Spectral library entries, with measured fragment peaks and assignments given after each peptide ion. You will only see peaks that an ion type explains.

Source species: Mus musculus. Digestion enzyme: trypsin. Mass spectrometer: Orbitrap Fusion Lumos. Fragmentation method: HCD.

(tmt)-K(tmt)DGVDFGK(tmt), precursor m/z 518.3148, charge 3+
120.081 = 287 "Imm-F", 230.170 = 5325 "cleaved tag", 294.217 = 402 "b1^2", 351.731 = 7708 "b2^2", 376.276 = 1160 "y1"
380.242 = 2032 "b3^2", 426.247 = 296 "y6^2", 429.776 = 1355 "b4^2", 433.297 = 2819 "y2", 487.290 = 10000 "b5^2"
512.312 = 992 "prec-18^3", 560.824 = 635 "b6^2", 580.365 = 6827 "y3", 587.428 = 368 "b1", 589.334 = 662 "b7^2"
695.392 = 3571 "y4", 702.454 = 1147 "b2", 759.476 = 465 "b3", 794.460 = 451 "y5", 830.549 = 589 "a4"
851.481 = 4581 "y6", 858.544 = 454 "b4", 949.488 = 240 "y7-17", 966.509 = 2036 "y7", 973.571 = 1970 "b5"
1120.639 = 321 "b6", 1177.659 = 385 "b7"
Confidence in the match: 99%

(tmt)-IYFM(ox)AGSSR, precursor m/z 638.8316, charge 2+
120.081 = 167 "Imm-F", 158.092 = 274 "y1-17", 175.119 = 688 "y1", 230.170 = 2297 "cleaved tag", 245.124 = 558 "y2-17"
262.151 = 182 "y2", 315.259 = 1279 "a1", 332.156 = 188 "y3-17", 343.254 = 1302 "b1", 366.148 = 115 "int. FM(ox)A"
389.178 = 182 "y4-17", 406.204 = 197 "y4", 460.215 = 119 "y5-17", 477.242 = 415 "y5", 478.323 = 671 "a2"
506.317 = 1074 "b2", 560.278 = 395 "y6-64", 606.832 = 10000 "prec-64^2", 625.391 = 1699 "a3", 653.385 = 1080 "b3"
707.346 = 568 "y7-64", 736.422 = 719 "b4-64", 800.419 = 249 "b4", 807.459 = 462 "b5-64", 864.481 = 634 "b6-64"
870.409 = 2213 "y8-64", 934.409 = 153 "y8", 951.512 = 345 "b7-64"
Confidence in the match: 99%

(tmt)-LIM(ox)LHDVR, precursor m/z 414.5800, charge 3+
158.092 = 548 "y1-17", 175.119 = 3306 "y1", 230.170 = 4761 "cleaved tag", 251.150 = 497 "int. LH", 253.093 = 1340 "int. HD"
256.177 = 234 "y2-18", 257.161 = 662 "y2-17", 263.640 = 1409 "y4^2", 274.187 = 10000 "y2", 315.259 = 2507 "a1"
343.254 = 6812 "b1", 352.161 = 336 "int. HDV", 366.178 = 366 "int. LHD", 372.187 = 300 "y3-17", 389.214 = 2344 "y3"
428.343 = 1644 "a2", 456.338 = 5488 "b2", 526.273 = 1660 "y4", 539.375 = 2776 "b3-64", 603.374 = 884 "b3"
639.357 = 586 "y5", 652.459 = 580 "b4-64", 722.395 = 428 "y6-64"
Confidence in the match: 99%

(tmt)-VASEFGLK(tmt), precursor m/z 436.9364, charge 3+
120.081 = 10000 "Imm-F", 177.102 = 183 "int. FG-28", 205.097 = 179 "int. FG", 230.170 = 3398 "cleaved tag", 245.183 = 113 "y2^2"
301.244 = 1449 "a1", 329.239 = 2585 "b1", 359.249 = 228 "y1-17", 372.281 = 445 "a2", 376.276 = 9385 "y1"
400.276 = 3247 "b2", 459.313 = 861 "a3", 469.298 = 2129 "b3-18", 487.308 = 4324 "b3", 489.360 = 2183 "y2"
528.371 = 137 "y3-18", 546.382 = 5225 "y3", 588.356 = 3845 "a4", 598.340 = 1011 "b4-18", 616.351 = 7573 "b4"
693.450 = 521 "y4", 735.424 = 620 "a5", 763.419 = 960 "b5", 792.444 = 108 "a6", 802.431 = 131 "b6-18"
820.440 = 1230 "b6"
Confidence in the match: 99%